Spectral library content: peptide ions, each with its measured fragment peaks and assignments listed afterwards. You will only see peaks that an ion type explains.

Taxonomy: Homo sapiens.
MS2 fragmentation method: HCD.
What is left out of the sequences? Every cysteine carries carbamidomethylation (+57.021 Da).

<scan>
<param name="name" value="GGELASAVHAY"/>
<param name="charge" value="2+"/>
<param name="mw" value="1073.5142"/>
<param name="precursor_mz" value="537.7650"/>
<peak_list>
<p Mz="110.072" h="0.15" ion="immonium H"/>
<p Mz="115.051" h="0.58" ion="b2"/>
<p Mz="136.076" h="0.03" ion="immonium Y"/>
<p Mz="187.072" h="0.11" ion="internal GE"/>
<p Mz="209.104" h="0.19" ion="internal HA"/>
<p Mz="215.140" h="0.04" ion="internal EL-CO"/>
<p Mz="216.098" h="0.05" ion="a3"/>
<p Mz="237.135" h="0.19" ion="internal VH"/>
<p Mz="243.135" h="0.33" ion="internal EL"/>
<p Mz="244.094" h="0.91" ion="b3"/>
<p Mz="253.120" h="0.05" ion="y2"/>
<p Mz="300.157" h="0.13" ion="internal GEL"/>
<p Mz="308.173" h="0.12" ion="internal AVH"/>
<p Mz="329.183" h="0.22" ion="a4"/>
<p Mz="339.168" h="0.04" ion="b4-H2O"/>
<p Mz="357.177" h="0.30" ion="b4"/>
<p Mz="379.211" h="0.12" ion="internal AVHA"/>
<p Mz="390.179" h="0.60" ion="y3"/>
<p Mz="395.205" h="0.25" ion="internal SAVH"/>
<p Mz="400.219" h="0.16" ion="a5"/>
<p Mz="410.205" h="0.12" ion="b5-H2O"/>
<p Mz="428.218" h="0.14" ion="b5"/>
<p Mz="489.247" h="0.23" ion="y4"/>
<p Mz="497.239" h="0.05" ion="b6-H2O"/>
<p Mz="560.284" h="0.26" ion="y5"/>
<p Mz="629.312" h="0.05" ion="y6-H2O"/>
<p Mz="647.318" h="1.00" ion="y6"/>
<p Mz="700.347" h="0.15" ion="y7-H2O"/>
<p Mz="718.354" h="0.94" ion="y7"/>
<p Mz="831.438" h="0.25" ion="y8"/>
</peak_list>
</scan>
Estimated confidence: 99%

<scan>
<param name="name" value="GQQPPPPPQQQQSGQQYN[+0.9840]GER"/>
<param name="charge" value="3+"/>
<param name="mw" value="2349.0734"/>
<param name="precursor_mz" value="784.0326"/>
<peak_list>
<p Mz="169.060" h="0.31" ion="b2-NH3"/>
<p Mz="175.119" h="0.49" ion="y1"/>
<p Mz="186.087" h="0.83" ion="b2"/>
<p Mz="195.112" h="0.22" ion="internal PP"/>
<p Mz="226.117" h="0.17" ion="internal QP"/>
<p Mz="297.118" h="0.35" ion="b3-NH3"/>
<p Mz="314.144" h="0.40" ion="b3"/>
<p Mz="354.176" h="0.17" ion="internal QQP"/>
<p Mz="361.181" h="1.00" ion="y3"/>
<p Mz="411.197" h="0.18" ion="b4"/>
<p Mz="476.208" h="0.28" ion="y4"/>
<p Mz="508.249" h="0.17" ion="b5"/>
<p Mz="639.273" h="0.42" ion="y5"/>
<p Mz="767.324" h="0.63" ion="y6"/>
<p Mz="824.870" h="0.30" ion="y14^2"/>
<p Mz="873.393" h="0.95" ion="y15^2"/>
<p Mz="913.415" h="0.25" ion="y16-NH3^2"/>
<p Mz="921.918" h="0.96" ion="y16^2"/>
<p Mz="952.413" h="0.31" ion="y8"/>
<p Mz="970.445" h="0.68" ion="y17^2"/>
<p Mz="1018.969" h="0.51" ion="y18^2"/>
<p Mz="1039.448" h="0.43" ion="y9"/>
<p Mz="1150.481" h="0.22" ion="y10-NH3"/>
<p Mz="1167.488" h="0.34" ion="y10"/>
</peak_list>
</scan>
Estimated confidence: 99%

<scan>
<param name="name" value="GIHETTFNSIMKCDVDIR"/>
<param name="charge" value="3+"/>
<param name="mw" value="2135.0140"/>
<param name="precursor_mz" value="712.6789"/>
<peak_list>
<p Mz="104.053" h="0.04" ion="immonium M"/>
<p Mz="110.072" h="0.62" ion="immonium H"/>
<p Mz="120.081" h="0.16" ion="immonium F"/>
<p Mz="133.043" h="0.03" ion="immonium C(cam)"/>
<p Mz="143.118" h="0.10" ion="a2"/>
<p Mz="158.093" h="0.05" ion="y1-NH3"/>
<p Mz="173.129" h="0.04" ion="internal SI-CO"/>
<p Mz="175.119" h="0.24" ion="y1"/>
<p Mz="201.123" h="0.03" ion="internal SI"/>
<p Mz="239.115" h="0.06" ion="internal HE-CO"/>
<p Mz="249.098" h="0.05" ion="internal HE-H2O"/>
<p Mz="260.143" h="0.04" ion="internal MK"/>
<p Mz="262.119" h="0.03" ion="internal FN"/>
<p Mz="267.109" h="0.10" ion="internal HE"/>
<p Mz="271.176" h="0.05" ion="y2-NH3"/>
<p Mz="276.065" h="0.04" ion="internal CD"/>
<p Mz="288.203" h="1.00" ion="y2"/>
<p Mz="290.162" h="0.16" ion="b3-H2O"/>
<p Mz="308.172" h="0.14" ion="b3"/>
<p Mz="437.216" h="0.06" ion="b4"/>
<p Mz="490.159" h="0.03" ion="internal CDVD"/>
<p Mz="502.299" h="0.07" ion="y4"/>
<p Mz="538.264" h="0.03" ion="b5"/>
<p Mz="617.330" h="0.05" ion="y5"/>
<p Mz="621.297" h="0.03" ion="b6-H2O"/>
<p Mz="639.308" h="0.03" ion="b6"/>
<p Mz="768.366" h="0.03" ion="b7-H2O"/>
<p Mz="777.356" h="0.17" ion="y6"/>
<p Mz="786.377" h="0.03" ion="b7"/>
<p Mz="905.451" h="0.12" ion="y7"/>
<p Mz="969.442" h="0.04" ion="b9-H2O"/>
<p Mz="987.453" h="0.03" ion="b9"/>
<p Mz="1036.491" h="0.14" ion="y8"/>
</peak_list>
</scan>
Estimated confidence: 99%